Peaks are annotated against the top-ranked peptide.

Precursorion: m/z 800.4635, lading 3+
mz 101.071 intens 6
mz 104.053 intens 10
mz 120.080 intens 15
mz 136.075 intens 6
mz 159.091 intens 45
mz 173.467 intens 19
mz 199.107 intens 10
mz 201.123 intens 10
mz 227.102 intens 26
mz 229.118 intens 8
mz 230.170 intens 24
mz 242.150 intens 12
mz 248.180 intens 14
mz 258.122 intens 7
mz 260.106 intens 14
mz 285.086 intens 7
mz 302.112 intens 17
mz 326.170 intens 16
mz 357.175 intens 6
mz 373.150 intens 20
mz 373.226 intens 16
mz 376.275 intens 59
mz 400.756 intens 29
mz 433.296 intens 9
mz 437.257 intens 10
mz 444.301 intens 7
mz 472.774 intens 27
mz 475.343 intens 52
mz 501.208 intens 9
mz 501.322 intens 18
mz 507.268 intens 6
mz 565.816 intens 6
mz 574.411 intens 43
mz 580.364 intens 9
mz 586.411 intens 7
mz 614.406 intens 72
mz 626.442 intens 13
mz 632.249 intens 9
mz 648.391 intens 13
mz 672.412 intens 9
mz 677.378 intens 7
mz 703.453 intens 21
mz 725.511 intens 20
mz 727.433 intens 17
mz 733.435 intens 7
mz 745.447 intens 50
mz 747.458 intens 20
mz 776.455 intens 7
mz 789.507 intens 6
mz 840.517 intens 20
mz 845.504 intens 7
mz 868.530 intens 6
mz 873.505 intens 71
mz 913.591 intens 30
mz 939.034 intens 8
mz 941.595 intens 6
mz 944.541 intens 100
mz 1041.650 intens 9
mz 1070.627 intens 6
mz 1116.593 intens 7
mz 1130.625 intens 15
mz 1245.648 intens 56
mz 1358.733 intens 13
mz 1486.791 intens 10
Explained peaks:
Imm-Q 101.071
Imm-M 104.053
Imm-W 159.091
int PE-CO 199.107
int DL-CO 201.123
int PE 227.102
int DL 229.118
whole tag 230.170
int LQ 242.150
int AW 258.122
int MQ 260.106
int WD 302.112
int PEV 326.170
int DLQ 357.175
int AWD 373.150
y1 376.275
y5²⁺ 400.756
b2 444.301
y2 475.343
int QAWD 501.208
b3 501.322
y3 574.411
a4 586.411
b4 614.406
y4 703.453
b5-H2O 727.433
b5 745.447
a6 845.504
b6 873.505
y6 913.591
b7 944.541
y7 1041.650
b8 1130.625
b9 1245.648
b10 1358.733
b11 1486.791
Call: [TMT6plex]-TLGIMQAWDLQLPEVVK[TMT6plex]
Assignment confidence: secure
Modifications: a TMT 6/10/11-plex tag on the N-terminus and a TMT 6/10/11-plex tag on K17
Chemical formula: C105[13C]8H185N23[15N]2O29S
Precursor mass error: -0.5 ppm
Share of listed intensity explained: 75%
Backbone bonds with an ion: 15 of 16
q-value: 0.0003
Residues the ladder does not order: T1-L2

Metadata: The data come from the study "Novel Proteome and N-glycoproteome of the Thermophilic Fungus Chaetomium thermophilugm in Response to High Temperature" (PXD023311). Taxon: Thermochaetoides thermophila. Sample details: strain: CGMCC 3.17990; material: mycelium; medium: CCM medium; time: 3 days growth; temperature: 30, 50 and 55 °C mixed in one TMT set; fraction: 17. The protease here was trypsin. Note that the data were acquired on Q Exactive Plus with HCD fragmentation.